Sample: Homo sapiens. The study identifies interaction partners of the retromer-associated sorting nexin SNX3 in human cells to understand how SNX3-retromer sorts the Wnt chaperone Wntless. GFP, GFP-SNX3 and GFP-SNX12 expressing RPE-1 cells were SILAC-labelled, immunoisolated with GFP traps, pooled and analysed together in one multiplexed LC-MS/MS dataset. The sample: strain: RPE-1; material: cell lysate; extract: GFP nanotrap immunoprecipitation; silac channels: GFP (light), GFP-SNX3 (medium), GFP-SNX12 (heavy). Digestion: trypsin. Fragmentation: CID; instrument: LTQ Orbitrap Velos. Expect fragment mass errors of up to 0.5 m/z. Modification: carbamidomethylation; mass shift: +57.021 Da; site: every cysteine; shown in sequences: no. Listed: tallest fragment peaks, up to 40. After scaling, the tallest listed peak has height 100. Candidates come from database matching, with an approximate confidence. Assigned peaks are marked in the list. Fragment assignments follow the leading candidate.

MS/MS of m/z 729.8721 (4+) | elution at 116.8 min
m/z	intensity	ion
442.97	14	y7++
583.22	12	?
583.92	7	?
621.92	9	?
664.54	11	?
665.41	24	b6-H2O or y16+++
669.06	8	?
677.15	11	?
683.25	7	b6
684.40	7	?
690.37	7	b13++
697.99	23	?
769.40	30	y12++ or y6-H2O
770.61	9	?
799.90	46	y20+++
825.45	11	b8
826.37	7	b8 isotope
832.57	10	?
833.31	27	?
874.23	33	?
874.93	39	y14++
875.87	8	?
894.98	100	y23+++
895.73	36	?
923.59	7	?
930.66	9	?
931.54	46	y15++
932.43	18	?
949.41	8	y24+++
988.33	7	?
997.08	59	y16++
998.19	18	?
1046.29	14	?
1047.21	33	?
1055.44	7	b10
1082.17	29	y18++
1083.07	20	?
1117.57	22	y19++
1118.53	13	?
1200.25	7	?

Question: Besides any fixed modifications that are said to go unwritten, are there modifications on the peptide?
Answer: Yes. To report: a SILAC label on K17 and a heavy SILAC label on R25.

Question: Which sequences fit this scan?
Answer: AYGEVYAAVMNPINEYK(+4)DPENILHR(+6)
ID confidence: 99%

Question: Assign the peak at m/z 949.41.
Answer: The annotation at m/z 949.41 is y24+++, which stands for the last 24 residues (YGEVYAAVMNPINEYKDPENILHR), charge 3+.

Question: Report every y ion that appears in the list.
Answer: y7, y14, y15, y16, y18, y19, y20, y23 and y24.

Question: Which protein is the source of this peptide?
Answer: Conserved oligomeric Golgi complex subunit 6 (COG6, Q9Y2V7), residues 623 to 647.

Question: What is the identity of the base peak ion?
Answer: You are looking at y23+++ at m/z 894.98, which corresponds to the last 23 residues (GEVYAAVMNPINEYKDPENILHR), charge 3+.